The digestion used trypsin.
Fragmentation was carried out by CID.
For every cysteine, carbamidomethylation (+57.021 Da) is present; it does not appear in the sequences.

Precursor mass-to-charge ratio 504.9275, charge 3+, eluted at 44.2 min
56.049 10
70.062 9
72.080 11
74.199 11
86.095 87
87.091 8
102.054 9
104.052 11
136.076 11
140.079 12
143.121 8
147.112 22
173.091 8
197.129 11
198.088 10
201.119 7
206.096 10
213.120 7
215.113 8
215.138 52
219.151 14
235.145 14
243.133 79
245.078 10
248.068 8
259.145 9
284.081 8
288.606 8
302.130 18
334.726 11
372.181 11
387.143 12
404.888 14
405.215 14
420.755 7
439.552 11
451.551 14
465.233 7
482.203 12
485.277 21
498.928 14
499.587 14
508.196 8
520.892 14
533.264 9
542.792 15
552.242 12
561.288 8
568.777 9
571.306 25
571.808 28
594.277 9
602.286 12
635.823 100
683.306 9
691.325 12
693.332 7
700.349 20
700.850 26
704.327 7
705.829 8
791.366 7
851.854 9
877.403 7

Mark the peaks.
635.823,y11^2+
86.095,imm(L/I)
243.133,b2
215.138,a2
571.808,y10^2+ isotope
700.850,y12^2+ isotope
571.306,y10^2+
485.277,y8^2+
700.349,y12^2+
542.792,y9^2+
498.928,p-H2O^3+
372.181,b3
245.078,internal DE
70.062,imm(P)
102.054,imm(E)
215.113,y2-NH3
420.755,y7^2+

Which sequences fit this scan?
LEEGDELELRPGR - secure

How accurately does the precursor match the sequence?
The computed m/z is 504.9266; the error is therefore +1.8 ppm.

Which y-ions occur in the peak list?
y7, y8, y9, y10, y11 and y12.